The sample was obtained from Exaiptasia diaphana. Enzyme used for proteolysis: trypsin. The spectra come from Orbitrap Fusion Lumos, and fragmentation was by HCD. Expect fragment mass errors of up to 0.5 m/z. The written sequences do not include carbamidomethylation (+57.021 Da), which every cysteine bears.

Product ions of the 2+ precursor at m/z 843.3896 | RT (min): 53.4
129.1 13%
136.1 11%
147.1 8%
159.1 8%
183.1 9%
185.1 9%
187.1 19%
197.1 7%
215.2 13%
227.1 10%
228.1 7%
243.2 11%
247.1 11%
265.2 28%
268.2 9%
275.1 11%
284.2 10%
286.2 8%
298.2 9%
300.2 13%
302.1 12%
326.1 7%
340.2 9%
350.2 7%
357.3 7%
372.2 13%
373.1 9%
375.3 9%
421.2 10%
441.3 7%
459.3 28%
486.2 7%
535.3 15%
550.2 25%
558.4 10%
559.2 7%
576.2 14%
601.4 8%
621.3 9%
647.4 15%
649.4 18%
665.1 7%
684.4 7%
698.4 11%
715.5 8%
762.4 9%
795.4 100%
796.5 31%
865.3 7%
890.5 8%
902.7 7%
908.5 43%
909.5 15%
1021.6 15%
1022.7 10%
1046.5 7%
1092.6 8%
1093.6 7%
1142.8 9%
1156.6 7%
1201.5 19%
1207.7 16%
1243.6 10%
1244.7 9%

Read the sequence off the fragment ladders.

Precursor record: m/z 843.3896 | charge 2+ | neutral mass 1684.765 Da.

y ladder from the C-terminus, baseline water + proton = 19.018:
y1 147.1: +128.1 = K/Q
y3 375.3: +228.2 = a gap that could be D + L/I, or E + V, or M + P, or N + N
y4 535.3: +160.0 = C(+57.02)
y5 698.4: +163.1 = Y
y6 795.4: +97.0 = P
y7 908.5: +113.1 = L/I
y8 1021.6: +113.1 = L/I
y9 1092.6: +71.0 = A
y10 1207.7: +115.1 = D
MH+ minus the last y ion: 478.1 = a stretch of undetermined residues

Starting from a proton (1.007), the b series reads from the N-terminus:
b? 350.2: +349.2 = a gap that could be W + Y
b? 665.1: +314.9 = a gap that could be E + W

Between the cleavages of b 350.2 and y 1207.7, by the precursor mass: 128.9 = E

So far the sequence reads [gap 349.2]EDALLPYC[gap 228.2](K/Q), with masses in place of the unread parts. I and L are not distinguished.

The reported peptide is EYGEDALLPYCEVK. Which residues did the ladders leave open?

The gap of 349.2 is EYG, calculated 349.127.
The gap of 228.2 is EV, calculated 228.111.
The whole peptide comes to 1684.765 Da, against 1684.765 measured.

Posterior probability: 99%
Explained peaks: [(129.1, "y1-18"), (136.1, "immonium Y"), (147.1, "y1"), (265.2, "a2"), (275.1, "b2-18"), (350.2, "b3"), (357.3, "y3-18"), (375.3, "y3"), (535.3, "y4"), (576.2, "b5-18"), (647.4, "b6-18"), (665.1, "b6"), (698.4, "y5"), (795.4, "y6"), (796.5, "y6 M+1"), (890.5, "y7-18"), (908.5, "y7"), (909.5, "y7 M+1"), (1021.6, "y8"), (1022.7, "y8 M+1"), (1092.6, "y9"), (1093.6, "y9 M+1"), (1207.7, "y10")]